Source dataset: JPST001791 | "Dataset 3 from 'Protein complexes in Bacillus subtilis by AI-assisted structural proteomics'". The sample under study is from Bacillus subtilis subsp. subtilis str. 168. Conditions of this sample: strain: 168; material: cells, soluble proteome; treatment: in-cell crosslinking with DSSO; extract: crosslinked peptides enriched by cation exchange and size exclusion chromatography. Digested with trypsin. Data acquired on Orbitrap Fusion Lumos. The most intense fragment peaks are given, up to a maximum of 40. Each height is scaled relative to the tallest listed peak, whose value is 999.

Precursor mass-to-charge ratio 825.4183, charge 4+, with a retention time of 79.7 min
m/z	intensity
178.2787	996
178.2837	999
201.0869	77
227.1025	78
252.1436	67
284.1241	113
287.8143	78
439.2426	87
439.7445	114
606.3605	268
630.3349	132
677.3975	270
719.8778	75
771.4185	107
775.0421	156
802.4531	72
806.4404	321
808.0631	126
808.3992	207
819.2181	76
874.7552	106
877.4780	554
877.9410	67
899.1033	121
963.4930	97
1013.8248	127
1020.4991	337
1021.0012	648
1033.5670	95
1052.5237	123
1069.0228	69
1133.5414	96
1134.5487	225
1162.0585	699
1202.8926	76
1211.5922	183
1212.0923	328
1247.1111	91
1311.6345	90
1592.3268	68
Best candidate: TDYIDMLLIHRPDPLMDPEGVAEAFQALK (very likely, 90%)
Modified residues: none
Elemental formula: C148H232N36O45S2
Calculated monoisotopic mass: 3297.6414 Da
Precursor mass error: +0.8 ppm
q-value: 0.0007
Protein: Uncharacterized oxidoreductase YcsN (ycsN, P42972)
Residues: 119-147
Neutral mass: 3297.644 Da
Order not fixed by the main ion series: T1-D17, F25-A27, L28-K29
Fragment annotation: 606.36 -> y5+, 677.40 -> y6+, 806.44 -> y7+, 877.48 -> y8+, 439.24 -> y8++, 1033.57 -> y10+, 630.33 -> y12++, 1020.50 -> b17++, 1069.02 -> b18++, 1133.54 -> b19++, 1162.06 -> b20++, 775.04 -> b20+++, 1211.59 -> b21++, 808.06 -> b21+++, 1247.11 -> b22++, 1311.63 -> b23++, 874.76 -> b23+++, 1013.82 -> b27+++, 201.09 -> internal-AE, 227.10 -> internal-PE, 284.12 -> internal-PEG, 808.40 -> b21+++ isotope, 1021.00 -> b17++ isotope, 1212.09 -> b21++ isotope